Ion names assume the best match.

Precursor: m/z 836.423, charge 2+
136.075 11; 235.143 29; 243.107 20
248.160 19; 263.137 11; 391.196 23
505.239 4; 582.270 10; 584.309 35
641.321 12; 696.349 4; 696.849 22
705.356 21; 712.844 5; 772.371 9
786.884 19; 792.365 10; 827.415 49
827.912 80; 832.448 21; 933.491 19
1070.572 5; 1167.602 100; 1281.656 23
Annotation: 248.160 -> y(2), 832.448 -> y(7), 933.491 -> y(8), 1070.572 -> y(9), 1167.602 -> y(10), 584.309 -> y(10)^2, 1281.656 -> y(11), 641.321 -> y(11)^2, 705.356 -> y(12)^2, 786.884 -> y(13)^2, 263.137 -> b(2), 391.196 -> b(3), 505.239 -> b(4), 712.844 -> b(12)^2, 696.349 -> y(12)-H2O^2, 696.849 -> y(12)-NH3^2, 235.143 -> a(2), 827.415 -> p-H2O^2, 827.912 -> p-NH3^2, 243.107 -> internal QN, 136.075 -> imm. Y
Possible sequences:
  VYQNPHTGERIETK	firm
Bond coverage: 8 of 13

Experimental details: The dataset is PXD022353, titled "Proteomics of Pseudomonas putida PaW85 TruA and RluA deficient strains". Taxon: Pseudomonas putida KT2440. Conditions of this sample: strain: PaW85 (KT2440 isogenic); material: whole cells; genotype: rluA deletion; medium: M9 glucose + casamino acids; time: mid-log phase. Cleaved with trypsin. Run on LTQ Orbitrap XL.